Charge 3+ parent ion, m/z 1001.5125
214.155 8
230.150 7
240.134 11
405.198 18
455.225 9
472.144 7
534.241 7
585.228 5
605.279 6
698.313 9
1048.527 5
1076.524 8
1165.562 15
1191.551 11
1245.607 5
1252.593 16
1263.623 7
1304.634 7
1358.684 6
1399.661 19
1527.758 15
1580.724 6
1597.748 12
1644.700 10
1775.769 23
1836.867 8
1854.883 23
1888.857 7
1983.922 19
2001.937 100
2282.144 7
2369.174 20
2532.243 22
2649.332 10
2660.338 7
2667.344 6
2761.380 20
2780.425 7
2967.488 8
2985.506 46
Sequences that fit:
  QITKYSGEGDLAIVKFSPNEQNKHIGE: 0.90
PTMs: none
Matched intensity: 34%
Bonds covered: 11 of 26
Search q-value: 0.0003
Protein match: Glutamyl endopeptidase (sspA, P0C1U8)
Species: Staphylococcus aureus
Measured neutral mass: 3001.516 Da
Labelled peaks:
214.155: a2
455.225: y4
1165.562: y10
1245.607: b12-18
1252.593: y11
1263.623: b12
1358.684: b13-18
1399.661: y12
1527.758: y13
2282.144: y21
2369.174: y22
2532.243: y23
2660.338: y24
2667.344: b24-18
2761.380: y25
2780.425: b25-18

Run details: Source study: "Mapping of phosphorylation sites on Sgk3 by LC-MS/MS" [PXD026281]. The specimen is from Homo sapiens. The study maps phosphorylation sites on recombinant human Sgk3 kinase purified from two expression hosts, insect Sf9 cells and human HEK 293T cells, to check stimulation loop, turn motif and hydrophobic motif phosphorylation. Each purified protein was digested with GluC and analysed by LC-MS/MS. Sample conditions: strain: HEK 293T cells (expression host); material: purified recombinant Sgk3 protein; extract: GluC digest. Proteins were proteolysed with Glu-C. The measurements were made on Q Exactive. Fragments with a clear isotope pattern were recalculated as singly charged ions.